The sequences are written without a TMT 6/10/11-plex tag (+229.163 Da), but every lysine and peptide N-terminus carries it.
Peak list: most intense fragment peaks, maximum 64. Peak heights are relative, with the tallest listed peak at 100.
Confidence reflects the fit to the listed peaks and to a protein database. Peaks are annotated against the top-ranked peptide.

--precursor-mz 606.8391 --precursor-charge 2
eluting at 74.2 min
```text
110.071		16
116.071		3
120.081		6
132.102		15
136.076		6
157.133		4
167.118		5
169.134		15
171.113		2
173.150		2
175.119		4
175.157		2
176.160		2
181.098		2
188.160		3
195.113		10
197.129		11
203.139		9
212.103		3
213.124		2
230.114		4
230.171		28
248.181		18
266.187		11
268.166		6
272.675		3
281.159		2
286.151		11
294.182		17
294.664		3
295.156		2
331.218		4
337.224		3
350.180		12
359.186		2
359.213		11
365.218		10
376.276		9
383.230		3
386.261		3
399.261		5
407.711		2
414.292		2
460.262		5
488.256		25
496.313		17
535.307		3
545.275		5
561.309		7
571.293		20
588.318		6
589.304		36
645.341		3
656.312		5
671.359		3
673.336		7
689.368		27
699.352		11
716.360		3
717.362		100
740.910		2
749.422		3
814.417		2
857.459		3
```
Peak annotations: y1 +L (132.102), y2 +A (203.139), y4 +PV (399.261), y5 +P (496.313), b1 +E (359.213), b2 +E (488.256), b3 +T (589.304), b4 +Q (717.362), b5 +P (814.417), b3-18 (571.293), b4-18 (699.352), a1 (331.218), a2 (460.262), a3 (561.309), a4 (689.368), internal-PP-28 (167.118), internal-PV-28 (169.134), internal-VA (171.113), internal-PP (195.113), internal-PV (197.129), internal-TQ-18 (212.103), internal-TQ (230.114), internal-PVA (268.166), internal-PPV (294.182), internal-PPVA (365.218), cleaved tag (230.171)
Best candidate: EETQPPVAL, 99%
Modified residues: only the fixed ones | Elemental formula: C51[13C]4H90N11[15N]O18 | Precursor mass error: +3.0 ppm | Explained intensity: 69% | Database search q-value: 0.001 | Neutral mass: 1211.664 Da | Order taken from the database: P6-V7

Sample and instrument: Sample: Homo sapiens. Experimental condition: strain: HUDEP2; material: cells; mixed conditions: wild type and HBB knockout. The proteins were cleaved with trypsin. The instrument was LTQ Orbitrap, and the fragmentation method was HCD.